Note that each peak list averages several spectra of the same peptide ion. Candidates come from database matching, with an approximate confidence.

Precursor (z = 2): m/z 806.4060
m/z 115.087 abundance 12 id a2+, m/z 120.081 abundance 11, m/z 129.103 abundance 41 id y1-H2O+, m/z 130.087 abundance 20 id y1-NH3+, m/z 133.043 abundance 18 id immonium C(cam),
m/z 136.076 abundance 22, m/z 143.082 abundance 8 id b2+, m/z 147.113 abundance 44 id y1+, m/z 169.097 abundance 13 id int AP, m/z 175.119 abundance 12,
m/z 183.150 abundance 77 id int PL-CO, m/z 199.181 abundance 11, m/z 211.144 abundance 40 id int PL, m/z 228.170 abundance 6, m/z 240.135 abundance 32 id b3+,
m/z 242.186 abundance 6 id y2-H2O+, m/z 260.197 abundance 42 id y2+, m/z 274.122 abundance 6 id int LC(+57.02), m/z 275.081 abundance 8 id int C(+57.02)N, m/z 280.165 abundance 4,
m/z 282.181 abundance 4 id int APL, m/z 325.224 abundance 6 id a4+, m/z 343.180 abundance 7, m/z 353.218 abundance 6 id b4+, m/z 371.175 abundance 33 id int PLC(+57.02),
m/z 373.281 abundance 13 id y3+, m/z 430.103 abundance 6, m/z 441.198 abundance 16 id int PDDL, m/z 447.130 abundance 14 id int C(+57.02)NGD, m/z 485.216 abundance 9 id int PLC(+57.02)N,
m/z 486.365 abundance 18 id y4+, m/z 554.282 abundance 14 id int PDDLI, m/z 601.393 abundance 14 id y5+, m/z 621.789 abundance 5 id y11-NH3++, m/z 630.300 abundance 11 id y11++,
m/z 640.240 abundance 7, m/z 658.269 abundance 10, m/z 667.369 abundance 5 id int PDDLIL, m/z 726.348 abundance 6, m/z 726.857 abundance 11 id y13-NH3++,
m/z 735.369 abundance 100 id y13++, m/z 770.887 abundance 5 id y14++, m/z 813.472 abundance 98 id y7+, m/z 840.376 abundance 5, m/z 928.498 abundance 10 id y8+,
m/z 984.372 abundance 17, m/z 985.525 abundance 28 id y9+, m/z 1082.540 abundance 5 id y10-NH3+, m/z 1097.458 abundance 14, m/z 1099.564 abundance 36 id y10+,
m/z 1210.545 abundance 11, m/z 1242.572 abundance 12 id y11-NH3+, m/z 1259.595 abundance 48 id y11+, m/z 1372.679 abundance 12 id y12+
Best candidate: AAPLC(+57.02)NGDPDDLILK
Reliability: very strong, 99%
Mods: carbamidomethylation on C5; Calculated mass: 1610.7974 Da; Intensity explained: 86%; Protein match: o-succinylbenzoate synthase (menC, P29208); Protein positions: 106-120

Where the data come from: Sample species: Escherichia coli. Fragmentation type: HCD.